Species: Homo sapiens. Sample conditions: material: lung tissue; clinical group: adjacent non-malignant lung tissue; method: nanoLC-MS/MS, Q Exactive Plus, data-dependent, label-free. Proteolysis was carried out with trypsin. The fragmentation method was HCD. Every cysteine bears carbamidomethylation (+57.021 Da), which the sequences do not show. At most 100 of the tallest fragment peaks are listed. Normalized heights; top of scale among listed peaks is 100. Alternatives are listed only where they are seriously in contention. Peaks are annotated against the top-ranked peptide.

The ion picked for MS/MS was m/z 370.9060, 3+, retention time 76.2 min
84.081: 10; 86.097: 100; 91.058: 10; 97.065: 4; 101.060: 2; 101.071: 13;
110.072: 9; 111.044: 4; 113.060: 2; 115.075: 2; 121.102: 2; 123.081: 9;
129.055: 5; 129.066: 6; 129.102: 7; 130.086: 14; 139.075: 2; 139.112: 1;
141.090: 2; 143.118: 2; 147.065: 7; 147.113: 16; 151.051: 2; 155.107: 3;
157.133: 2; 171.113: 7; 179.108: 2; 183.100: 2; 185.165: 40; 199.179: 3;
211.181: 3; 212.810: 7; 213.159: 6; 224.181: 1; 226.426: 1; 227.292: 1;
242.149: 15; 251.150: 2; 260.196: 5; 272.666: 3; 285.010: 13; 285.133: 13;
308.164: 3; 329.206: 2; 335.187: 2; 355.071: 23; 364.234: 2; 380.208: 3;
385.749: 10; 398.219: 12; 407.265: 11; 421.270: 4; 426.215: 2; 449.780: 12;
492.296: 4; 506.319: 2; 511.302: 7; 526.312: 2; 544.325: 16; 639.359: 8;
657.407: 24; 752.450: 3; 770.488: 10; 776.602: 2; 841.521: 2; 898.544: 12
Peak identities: 147.113 [y1 +K], 260.196 [y2 +L], 407.265 [y3 +F], 544.325 [y4 +H], 272.666 [y4^2], 657.407 [y5 +L], 329.206 [y5^2], 770.488 [y6 +L], 385.749 [y6^2], 841.521 [y7 +A], 421.270 [y7^2], 898.544 [y8 +G], 449.780 [y8^2], 506.319 [y9^2 +L], 213.159 [b2 +VL], 129.102 [y1-H2O], 130.086 [y1-NH3], 526.312 [y4-H2O], 185.165 [a2], 101.071 [int(GA-CO)], 129.066 [int(GA)], 143.118 [int(LG-CO)], 171.113 [int(LG)], 242.149 [int(LGA)], 251.150 [int(LH)], 285.133 [int(HF)], 364.234 [int(LLH)], 398.219 [int(LHF)], 511.302 [int(LLHF)], 84.081 [imm(K-NH3)], 86.097 [imm(L/I)], 110.072 [imm(H)]
ID: VLGALLHFLK
Conf.: 99%
Calculated monoisotopic mass: 1109.6961 Da
Precursor error: +0.1 ppm
Explained intensity: 74%
Backbone bonds with an ion: 9 of 9
Source protein: Protein 4.2 (EPB42, P16452)
Neutral mass: 1109.696 Da
Residues the ladder does not order: none